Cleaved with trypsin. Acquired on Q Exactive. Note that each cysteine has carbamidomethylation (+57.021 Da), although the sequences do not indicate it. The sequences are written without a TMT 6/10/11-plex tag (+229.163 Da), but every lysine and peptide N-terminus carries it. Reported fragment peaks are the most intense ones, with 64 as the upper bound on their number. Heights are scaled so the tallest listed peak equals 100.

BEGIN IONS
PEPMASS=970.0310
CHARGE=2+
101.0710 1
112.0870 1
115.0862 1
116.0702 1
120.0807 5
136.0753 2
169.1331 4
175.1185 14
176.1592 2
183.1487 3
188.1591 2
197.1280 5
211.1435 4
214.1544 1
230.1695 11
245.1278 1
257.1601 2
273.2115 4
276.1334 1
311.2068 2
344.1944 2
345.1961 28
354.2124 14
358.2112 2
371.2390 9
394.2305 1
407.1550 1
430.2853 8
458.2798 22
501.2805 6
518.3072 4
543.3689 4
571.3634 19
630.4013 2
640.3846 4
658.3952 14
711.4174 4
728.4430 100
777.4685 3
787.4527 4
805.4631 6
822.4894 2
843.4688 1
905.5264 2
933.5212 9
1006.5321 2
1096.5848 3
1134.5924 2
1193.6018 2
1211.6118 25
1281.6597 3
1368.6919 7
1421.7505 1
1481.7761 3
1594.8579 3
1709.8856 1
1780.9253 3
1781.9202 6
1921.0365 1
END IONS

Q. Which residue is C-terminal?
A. Arginine (R)

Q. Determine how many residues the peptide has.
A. The peptide has 14 residues.

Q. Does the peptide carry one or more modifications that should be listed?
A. No modification to report.

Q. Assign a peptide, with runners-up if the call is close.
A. DLLSFQYDPIFPVR
Reliability: almost certain, 99%

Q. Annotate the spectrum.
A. imm Q (101.0710); imm R-17 (112.0870); imm F (120.0807); imm Y (136.0753); int(PV-28) (169.1331); y1 (175.1185); int(PI-28) (183.1487); int(PV) (197.1280); int(PI) (211.1435); whole tag (230.1695); int(FP) (245.1278); y2-17 (257.1601); int(FQ) (276.1334); int(FPV) (344.1944); b1 (345.1961); y3-17 (354.2124); int(PIF) (358.2112); y3 (371.2390); int(QYD) (407.1550); a2 (430.2853); b2 (458.2798); y4-17 (501.2805); y4 (518.3072); a3 (543.3689); b3 (571.3634); a4 (630.4013); b4-18 (640.3846); b4 (658.3952); y6-17 (711.4174); y6 (728.4430); a5 (777.4685); b5-18 (787.4527); b5 (805.4631); y7 (843.4688); a6 (905.5264); b6 (933.5212); y8 (1006.5321); b7 (1096.5848); y9 (1134.5924); b8-18 (1193.6018); b8 (1211.6118); y10 (1281.6597); y11 (1368.6919); b10 (1421.7505); y12 (1481.7761); y13 (1594.8579)

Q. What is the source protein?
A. Cytosolic purine 5'-nucleotidase (NEMVEDRAFT_v1g179376, A7RLG5), residues 77 to 90.